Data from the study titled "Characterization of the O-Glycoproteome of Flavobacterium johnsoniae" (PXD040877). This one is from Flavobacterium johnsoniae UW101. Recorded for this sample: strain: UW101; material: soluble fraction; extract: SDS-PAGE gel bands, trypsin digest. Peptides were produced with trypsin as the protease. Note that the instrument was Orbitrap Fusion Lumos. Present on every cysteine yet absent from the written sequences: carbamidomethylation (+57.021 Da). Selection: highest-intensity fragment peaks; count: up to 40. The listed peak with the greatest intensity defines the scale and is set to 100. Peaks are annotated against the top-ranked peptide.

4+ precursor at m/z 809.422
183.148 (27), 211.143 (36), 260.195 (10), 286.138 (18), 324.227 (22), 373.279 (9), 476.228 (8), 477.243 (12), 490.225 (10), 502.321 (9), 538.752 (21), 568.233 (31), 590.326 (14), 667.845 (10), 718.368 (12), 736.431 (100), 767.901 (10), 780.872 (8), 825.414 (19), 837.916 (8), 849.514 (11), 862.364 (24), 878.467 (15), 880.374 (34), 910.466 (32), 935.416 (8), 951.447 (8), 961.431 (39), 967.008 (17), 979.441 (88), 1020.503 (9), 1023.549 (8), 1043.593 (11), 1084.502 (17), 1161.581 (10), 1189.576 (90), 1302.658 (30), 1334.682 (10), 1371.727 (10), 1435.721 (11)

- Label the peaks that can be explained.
  y6 = 736.431, b11 = 1189.576, b9 = 979.441, b9-H2O = 961.431, int. PI = 211.143, b8 = 880.374, y17 2+ = 910.466, b5 = 568.233, b12 = 1302.658, int. PI-CO = 183.148, b8-H2O = 862.364, int. PII = 324.227, b10 2+ = 538.752, y15 2+ = 825.414, int. GLD = 286.138, y18 2+ = 967.008, y17-CH4SO 2+ = 878.467, int. PHELI = 590.326, y13 2+ = 718.368, int. IPHE = 477.243, y7 = 849.514, y13 = 1435.721, y9 = 1043.593, y13-CH4SO = 1371.727, y14 2+ = 767.901, b9 2+ = 490.225, y12 = 1334.682, y12 2+ = 667.845, y2 = 260.195, a11 = 1161.581, y3 = 373.279, y4 = 502.321, a9 = 951.447, y19 2+ = 1023.549

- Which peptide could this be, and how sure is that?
  * DSEVHPNTVPIILGLDVTGSM[+15.9949]GHIPHELIK, probability 99%

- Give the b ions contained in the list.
  b5, b8, b9, b10, b11 and b12.

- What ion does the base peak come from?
  You are looking at y6 at m/z 736.431, which corresponds to the last 6 residues (PHELIK), charge 1+.